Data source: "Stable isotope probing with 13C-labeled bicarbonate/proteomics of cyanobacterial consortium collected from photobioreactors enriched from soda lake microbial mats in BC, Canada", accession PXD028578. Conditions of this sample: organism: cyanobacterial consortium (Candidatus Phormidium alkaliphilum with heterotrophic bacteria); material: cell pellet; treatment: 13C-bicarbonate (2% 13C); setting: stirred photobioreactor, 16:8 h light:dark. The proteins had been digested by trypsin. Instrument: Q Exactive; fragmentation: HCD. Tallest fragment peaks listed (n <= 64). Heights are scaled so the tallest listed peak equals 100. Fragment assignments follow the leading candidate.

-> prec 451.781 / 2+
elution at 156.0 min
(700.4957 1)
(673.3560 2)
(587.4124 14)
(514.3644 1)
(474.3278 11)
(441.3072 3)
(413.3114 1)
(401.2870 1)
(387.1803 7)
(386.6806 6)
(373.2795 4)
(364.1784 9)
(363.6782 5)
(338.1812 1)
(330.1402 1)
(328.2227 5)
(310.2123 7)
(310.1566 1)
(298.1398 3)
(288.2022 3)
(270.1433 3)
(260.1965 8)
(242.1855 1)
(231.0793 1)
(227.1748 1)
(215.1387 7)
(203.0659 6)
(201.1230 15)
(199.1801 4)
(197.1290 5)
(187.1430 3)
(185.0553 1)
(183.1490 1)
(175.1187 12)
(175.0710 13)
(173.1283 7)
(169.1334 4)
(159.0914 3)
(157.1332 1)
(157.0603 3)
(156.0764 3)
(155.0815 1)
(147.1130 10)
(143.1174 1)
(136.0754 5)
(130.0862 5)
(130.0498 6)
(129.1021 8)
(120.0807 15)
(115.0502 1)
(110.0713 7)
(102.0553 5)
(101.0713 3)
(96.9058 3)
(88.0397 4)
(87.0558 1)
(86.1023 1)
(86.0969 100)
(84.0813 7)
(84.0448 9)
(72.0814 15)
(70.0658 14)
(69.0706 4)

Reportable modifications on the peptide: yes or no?
The answer is no.

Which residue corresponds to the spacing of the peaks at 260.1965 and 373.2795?
For a gap of 113.0830, the match is leucine or isoleucine (L/I), with residue mass 113.0841.

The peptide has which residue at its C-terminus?
Lysine, i.e. K.

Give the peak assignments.
147.1130: y1, 260.1965: y2, 373.2795: y3, 474.3278: y4, 587.4124: y5, 700.4957: y6, 203.0659: b2, 129.1021: y1-H2O, 130.0862: y1-NH3, 242.1855: y2-H2O, 185.0553: b2-H2O, 298.1398: b3-H2O, 88.0397: a1, 175.0710: a2, 173.1283: int SI-CO, 187.1430: int IT-CO, 197.1290: int IT-H2O, 199.1801: int II-CO, 201.1230: int SI, 215.1387: int IT, 227.1748: int II, 310.2123: int IIT-H2O, 328.2227: int IIT, 441.3072: int IITL, 84.0813: immonium K-NH3, 86.0969: immonium L/I

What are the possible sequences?
DSIITLLK
Confidence in the match: firm, 99%

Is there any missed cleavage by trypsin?
Zero missed sites.

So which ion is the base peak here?
The signal at m/z 86.0969 is annotated immonium L/I: the immonium ion of leucine or isoleucine.

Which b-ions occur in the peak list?
b2.